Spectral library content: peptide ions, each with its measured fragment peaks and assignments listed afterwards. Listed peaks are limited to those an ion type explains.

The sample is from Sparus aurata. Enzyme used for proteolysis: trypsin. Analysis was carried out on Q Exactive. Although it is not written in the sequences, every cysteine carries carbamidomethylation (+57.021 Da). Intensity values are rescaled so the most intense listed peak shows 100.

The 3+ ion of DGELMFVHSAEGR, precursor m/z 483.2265
- 656.31; 100 <y6>
- 110.07; 73 <H immonium>
- 519.25; 70 <y5>
- 120.08; 68 <F immonium>
- 102.06; 49 <E immonium>
- 328.66; 49 <y6++>
- 173.06; 32 <b2>
- 232.14; 29 <y2>
- 145.06; 25 <a2>
- 432.22; 25 <y4>
- 237.13; 23 <int. VH>
- 902.45; 22 <y8>
How sure: very strong, 99%

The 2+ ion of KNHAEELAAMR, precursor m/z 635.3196
- 102.05; 100 <E immonium>
- 890.43; 88 <y8>
- 514.25; 83 <y9++>
- 110.07; 81 <H immonium>
- 626.80; 71 <precursor-NH3++>
- 819.40; 64 <y7>
- 175.12; 53 <y1>
- 1027.49; 43 <y9>
- 571.27; 32 <y10++>
- 690.36; 25 <y6>
- 243.14; 22 <b2>
- 226.12; 20 <b2-NH3>
- 448.23; 18 <y4>
- 561.31; 17 <y5>
- 563.26; 17 <b5-NH3>
- 626.32; 16 <precursor-H2O++>
- 101.11; 15 <a1>
- 380.20; 15 <b3>
- 562.76; 14 <y10-NH3++>
- 1141.53; 14 <y10>
How sure: very strong, 99%

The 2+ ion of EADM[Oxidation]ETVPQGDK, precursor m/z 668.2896
- 544.27; 100 <y5>
- 319.16; 18 <y3>
- 445.14; 15 <b4-H2O>
- 643.34; 13 <y6>
- 398.17; 13 <int. PQGD>
- 744.38; 12 <y7>
- 873.42; 12 <y8>
- 147.11; 10 <y1>
- 173.09; 9 <a2>
- 855.42; 8 <y8-H2O>
- 298.10; 8 <b3-H2O>
- 526.26; 8 <y5-H2O>
- 201.09; 7 <b2>
- 102.06; 6 <a1>
- 183.08; 6 <b2-H2O>
- 675.23; 5 <b6-H2O>
- 392.11; 5 <int. DM[Oxidation]E>
- 430.19; 4 <y4-NH3>
- 130.09; 4 <y1-NH3>
- 574.18; 4 <b5-H2O>
How sure: very strong, 99%